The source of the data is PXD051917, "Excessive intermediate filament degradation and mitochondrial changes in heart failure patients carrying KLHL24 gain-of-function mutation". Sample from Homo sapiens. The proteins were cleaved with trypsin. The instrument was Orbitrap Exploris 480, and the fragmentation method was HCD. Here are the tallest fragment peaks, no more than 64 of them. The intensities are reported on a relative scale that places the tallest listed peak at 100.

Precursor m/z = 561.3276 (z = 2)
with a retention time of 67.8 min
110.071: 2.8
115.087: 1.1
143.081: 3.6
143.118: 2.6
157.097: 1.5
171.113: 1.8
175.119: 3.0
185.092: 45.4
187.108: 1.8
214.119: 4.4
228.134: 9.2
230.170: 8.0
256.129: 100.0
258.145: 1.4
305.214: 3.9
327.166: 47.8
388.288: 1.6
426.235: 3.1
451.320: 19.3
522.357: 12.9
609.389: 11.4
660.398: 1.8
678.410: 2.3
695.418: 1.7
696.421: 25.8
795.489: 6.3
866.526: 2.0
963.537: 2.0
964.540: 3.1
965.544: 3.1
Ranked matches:
1) [+42.0106]-AAAAVSSAK[+304.2071] (prob. 0.99)
Mods: acetylation on the N-terminus and a TMTpro tag on K9
Chemical formula: C42[13C]7H85N11[15N]2O16
Calculated mass: 1120.6413 Da
Mass error: -0.6 ppm
Matched intensity: 92%
Protein's organism: Homo sapiens
Order not shown by the fragments: A1-A2
Assigned peaks:
110.071: 2.8 = none
115.087: 1.1 = int AA-28
143.081: 3.6 = int AA
143.118: 2.6 = int AV-28
157.097: 1.5 = a2
171.113: 1.8 = int AV
175.119: 3.0 = none
185.092: 45.4 = b2
187.108: 1.8 = int VS
214.119: 4.4 = int AAA
228.134: 9.2 = a3
230.170: 8.0 = none
256.129: 100.0 = b3
258.145: 1.4 = int AVS
305.214: 3.9 = tag ion
327.166: 47.8 = b4
388.288: 1.6 = none
426.235: 3.1 = b5
451.320: 19.3 = y1
522.357: 12.9 = y2
609.389: 11.4 = y3
660.398: 1.8 = none
678.410: 2.3 = y4-18
695.418: 1.7 = none
696.421: 25.8 = y4
795.489: 6.3 = y5
866.526: 2.0 = y6
963.537: 2.0 = none
964.540: 3.1 = none
965.544: 3.1 = none